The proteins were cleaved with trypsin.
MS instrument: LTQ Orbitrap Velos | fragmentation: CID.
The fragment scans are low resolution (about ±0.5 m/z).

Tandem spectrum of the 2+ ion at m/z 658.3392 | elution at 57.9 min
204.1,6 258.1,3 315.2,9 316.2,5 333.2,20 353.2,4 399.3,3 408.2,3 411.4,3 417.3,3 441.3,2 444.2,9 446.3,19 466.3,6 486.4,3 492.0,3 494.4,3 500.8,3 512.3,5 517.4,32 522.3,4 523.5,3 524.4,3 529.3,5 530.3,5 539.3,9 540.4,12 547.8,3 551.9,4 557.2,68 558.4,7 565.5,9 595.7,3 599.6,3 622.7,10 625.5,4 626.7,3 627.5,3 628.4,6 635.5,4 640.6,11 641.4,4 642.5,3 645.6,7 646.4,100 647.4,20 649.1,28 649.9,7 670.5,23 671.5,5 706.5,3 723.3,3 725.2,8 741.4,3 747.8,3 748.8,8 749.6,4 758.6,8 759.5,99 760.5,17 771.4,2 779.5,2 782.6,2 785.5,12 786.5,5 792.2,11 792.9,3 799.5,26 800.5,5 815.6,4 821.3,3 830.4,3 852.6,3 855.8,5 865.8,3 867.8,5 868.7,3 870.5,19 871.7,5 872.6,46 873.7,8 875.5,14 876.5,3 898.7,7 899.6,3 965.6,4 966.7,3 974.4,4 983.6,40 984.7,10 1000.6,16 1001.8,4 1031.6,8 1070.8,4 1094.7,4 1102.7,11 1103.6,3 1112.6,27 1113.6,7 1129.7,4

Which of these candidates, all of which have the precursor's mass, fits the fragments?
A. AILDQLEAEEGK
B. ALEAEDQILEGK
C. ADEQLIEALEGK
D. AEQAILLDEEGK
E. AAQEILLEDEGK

C, peptide ADEQLIEALEGK.

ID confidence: near certain
Explained peaks:
y2: 204.1
y3-H2O: 315.2
y3: 333.2
b4: 444.2
y4: 446.3
y5: 517.4
a5: 529.3
b5-H2O: 539.3
b5-NH3: 540.4
b5: 557.2
b5 iso1: 558.4
y10^2: 565.5
y11^2: 622.7
y6-H2O: 628.4
y6: 646.4
y6 iso1: 647.4
b6: 670.5
b6 iso1: 671.5
y7: 759.5
y7 iso1: 760.5
b7: 799.5
b7 iso1: 800.5
b8-H2O: 852.6
b8: 870.5
b8 iso1: 871.7
y8: 872.6
y8 iso1: 873.7
b9-H2O: 965.6
b9-H2O iso1: 966.7
b9: 983.6
b9 iso1: 984.7
y9: 1000.6
y9 iso1: 1001.8
b10-H2O: 1094.7
b10: 1112.6
b10 iso1: 1113.6
y10: 1129.7